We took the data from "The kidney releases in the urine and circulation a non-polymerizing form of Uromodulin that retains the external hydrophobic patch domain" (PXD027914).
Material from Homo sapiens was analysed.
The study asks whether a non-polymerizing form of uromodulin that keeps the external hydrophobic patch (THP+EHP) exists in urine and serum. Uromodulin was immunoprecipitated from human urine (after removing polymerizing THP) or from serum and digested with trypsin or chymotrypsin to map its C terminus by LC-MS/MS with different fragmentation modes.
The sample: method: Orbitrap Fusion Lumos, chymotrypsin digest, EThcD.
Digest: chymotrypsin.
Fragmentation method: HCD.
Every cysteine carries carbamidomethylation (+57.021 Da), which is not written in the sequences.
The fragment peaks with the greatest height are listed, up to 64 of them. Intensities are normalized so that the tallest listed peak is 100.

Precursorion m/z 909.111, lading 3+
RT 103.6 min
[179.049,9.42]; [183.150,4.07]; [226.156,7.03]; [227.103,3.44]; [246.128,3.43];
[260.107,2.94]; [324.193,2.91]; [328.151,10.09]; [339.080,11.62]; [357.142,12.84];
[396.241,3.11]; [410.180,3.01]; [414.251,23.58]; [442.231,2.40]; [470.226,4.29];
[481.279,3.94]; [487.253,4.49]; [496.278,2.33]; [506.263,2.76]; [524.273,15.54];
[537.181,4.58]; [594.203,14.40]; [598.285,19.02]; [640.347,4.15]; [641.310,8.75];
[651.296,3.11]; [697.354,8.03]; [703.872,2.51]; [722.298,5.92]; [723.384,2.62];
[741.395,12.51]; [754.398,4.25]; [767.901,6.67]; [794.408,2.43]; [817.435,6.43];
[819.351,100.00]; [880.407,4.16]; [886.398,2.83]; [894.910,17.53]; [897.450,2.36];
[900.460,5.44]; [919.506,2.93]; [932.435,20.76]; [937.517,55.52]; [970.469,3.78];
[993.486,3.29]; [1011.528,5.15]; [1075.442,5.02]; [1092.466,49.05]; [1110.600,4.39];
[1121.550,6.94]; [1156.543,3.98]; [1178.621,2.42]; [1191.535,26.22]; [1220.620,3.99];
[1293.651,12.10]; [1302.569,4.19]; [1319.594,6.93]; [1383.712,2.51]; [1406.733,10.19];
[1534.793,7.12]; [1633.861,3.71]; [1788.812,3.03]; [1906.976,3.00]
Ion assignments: 179.049 (y1), 339.080 (y2), 537.181 (y4), 594.203 (y5), 722.298 (y6), 819.351 (y7), 410.180 (y7(2+)), 932.435 (y8), 1092.466 (y9), 1191.535 (y10), 1319.594 (y11), 1788.812 (y16), 894.910 (y16(2+)), 1156.543 (y21(2+)), 414.251 (b3), 640.347 (b5), 741.395 (b6), 937.517 (b8), 1178.621 (b11), 1293.651 (b12), 1406.733 (b13), 703.872 (b13(2+)), 1534.793 (b14), 767.901 (b14(2+)), 1633.861 (b15), 817.435 (b15(2+)), 897.450 (b16(2+)), 1906.976 (b17), 1075.442 (y9-NH3), 1302.569 (y11-NH3), 651.296 (y11-H2O(2+)), 886.398 (y16-NH3(2+)), 396.241 (b3-H2O), 723.384 (b6-H2O), 919.506 (b8-H2O), 226.156 (internal PK), 227.103 (internal PE), 260.107 (internal VC), 328.151 (internal PET), 357.142 (internal PGSD), 470.226 (internal PGSDL), 481.279 (internal PKGPT), 524.273 (internal PETPV), 598.285 (internal PGSDLQ), 641.310 (internal PKGPTC)
Proposed sequence: KWVPETPVPGSDLQVCLPKGPTCC, secure
Molecular formula: C119H189N31O36S3
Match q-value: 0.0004
Source protein: Glypican-3 (GPC3, P51654)
Position in protein: 50-73
Species: Homo sapiens